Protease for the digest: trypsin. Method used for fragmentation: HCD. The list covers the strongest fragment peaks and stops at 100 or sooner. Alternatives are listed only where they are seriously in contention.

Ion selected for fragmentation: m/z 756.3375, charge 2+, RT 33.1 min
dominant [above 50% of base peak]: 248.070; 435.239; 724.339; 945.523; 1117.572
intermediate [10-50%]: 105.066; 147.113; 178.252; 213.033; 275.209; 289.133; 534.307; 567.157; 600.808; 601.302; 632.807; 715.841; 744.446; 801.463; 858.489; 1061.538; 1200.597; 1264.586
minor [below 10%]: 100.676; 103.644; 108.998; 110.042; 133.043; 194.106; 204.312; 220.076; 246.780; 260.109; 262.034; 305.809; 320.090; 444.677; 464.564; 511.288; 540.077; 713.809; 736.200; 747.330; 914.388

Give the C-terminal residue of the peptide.
Lysine (K).

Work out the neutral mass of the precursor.
1510.660 Da. Working: subtract the proton mass 1.00728 from the m/z, then multiply by 2.

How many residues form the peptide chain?
A total of 14 residues.

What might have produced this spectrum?
SC[+57.0215]M[+15.9949]GDSGGPLVC[+57.0215]KK
Confidence: secure, 99%

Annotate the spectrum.
imm. C(cam) (133.043), y1 (147.113), a2 (220.076), b2 (248.070), internal-VC[+57.0215] (260.109), y2 (275.209), internal-C[+57.0215]K (289.133), internal-M[+15.9949]GD (320.090), y3 (435.239), y4 (534.307), b5 (567.157), y12-CH4SO²⁺ (600.808), y12²⁺ (632.807), precursor-CH4SO²⁺ (724.339), y6 (744.446), precursor-H2O²⁺ (747.330), y7 (801.463), y8 (858.489), y9 (945.523), y11 (1117.572)

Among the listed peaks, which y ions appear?
y1, y2, y3, y4, y6, y7, y8, y9, y11 and y12.

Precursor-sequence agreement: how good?
The calculated m/z equals 756.3362; accordingly, the error equals +1.7 ppm.

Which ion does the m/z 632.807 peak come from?
m/z 632.807 represents y12²⁺, namely the last 12 residues (MGDSGGPLVCKK), charge 2+.

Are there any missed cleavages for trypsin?
Number missed: 1, directly after K13.